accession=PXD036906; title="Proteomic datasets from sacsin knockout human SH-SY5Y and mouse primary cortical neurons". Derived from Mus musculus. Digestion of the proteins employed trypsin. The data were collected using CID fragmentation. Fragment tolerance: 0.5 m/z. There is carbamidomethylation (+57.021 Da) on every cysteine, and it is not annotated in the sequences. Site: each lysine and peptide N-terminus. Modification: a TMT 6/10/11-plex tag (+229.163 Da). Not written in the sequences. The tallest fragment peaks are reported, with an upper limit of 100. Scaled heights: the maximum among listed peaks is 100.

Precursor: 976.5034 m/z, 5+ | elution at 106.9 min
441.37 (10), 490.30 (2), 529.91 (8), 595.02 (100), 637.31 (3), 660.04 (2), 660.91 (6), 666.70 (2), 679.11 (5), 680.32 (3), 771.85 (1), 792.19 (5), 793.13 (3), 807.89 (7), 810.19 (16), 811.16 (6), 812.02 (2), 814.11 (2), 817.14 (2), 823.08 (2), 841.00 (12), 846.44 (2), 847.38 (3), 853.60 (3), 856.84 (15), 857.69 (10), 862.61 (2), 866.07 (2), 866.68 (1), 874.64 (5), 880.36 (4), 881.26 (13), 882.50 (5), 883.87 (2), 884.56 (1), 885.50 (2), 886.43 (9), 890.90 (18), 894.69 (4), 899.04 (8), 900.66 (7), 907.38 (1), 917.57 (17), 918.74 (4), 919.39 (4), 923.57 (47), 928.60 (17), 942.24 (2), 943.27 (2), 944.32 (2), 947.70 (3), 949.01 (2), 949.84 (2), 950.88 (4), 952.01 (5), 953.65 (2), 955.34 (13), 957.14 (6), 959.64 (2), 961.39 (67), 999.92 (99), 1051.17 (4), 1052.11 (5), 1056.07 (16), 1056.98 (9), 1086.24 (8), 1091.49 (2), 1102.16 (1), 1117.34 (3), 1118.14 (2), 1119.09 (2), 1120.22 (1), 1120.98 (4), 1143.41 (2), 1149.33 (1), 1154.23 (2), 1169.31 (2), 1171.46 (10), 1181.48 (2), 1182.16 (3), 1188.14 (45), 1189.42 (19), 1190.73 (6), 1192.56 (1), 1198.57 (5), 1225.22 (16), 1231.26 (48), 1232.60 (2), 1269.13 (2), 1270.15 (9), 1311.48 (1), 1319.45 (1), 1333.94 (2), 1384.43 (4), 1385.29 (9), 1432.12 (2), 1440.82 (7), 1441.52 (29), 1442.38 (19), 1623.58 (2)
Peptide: SQQQKPEEEAVSSSQS(ph)PTATEIPGPLGSGLMPPLPFFNK, likely, 65%; SQQQKPEEEAVSSS(ph)QSPTATEIPGPLGSGLMPPLPFFNK, long shot, 10%; SQQQKPEEEAVSS(ph)SQSPTATEIPGPLGSGLMPPLPFFNK, long shot, 5%; SQQQKPEEEAVSSSQSPT(ph)ATEIPGPLGSGLMPPLPFFNK, long shot, 5%
Protein match: Reticulon-1 (Rtn1, Q8K0T0); Residues: 552-590; Taxon: Mus musculus
Fragment matches, taking the likeliest candidate: y5++ = 441.37 | y2 = 490.30 | b5++ = 529.91 | y8++ = 595.02 | y3 = 637.31 | b11++ = 856.84 | y5 = 881.26 | b12++ = 900.66 | y17++ = 999.92 | y18++ = 1056.07 | b16-H3PO4++ = 1086.24 | y20++ = 1171.46 | b23-H3PO4++ = 1440.82 | b22++ = 1441.52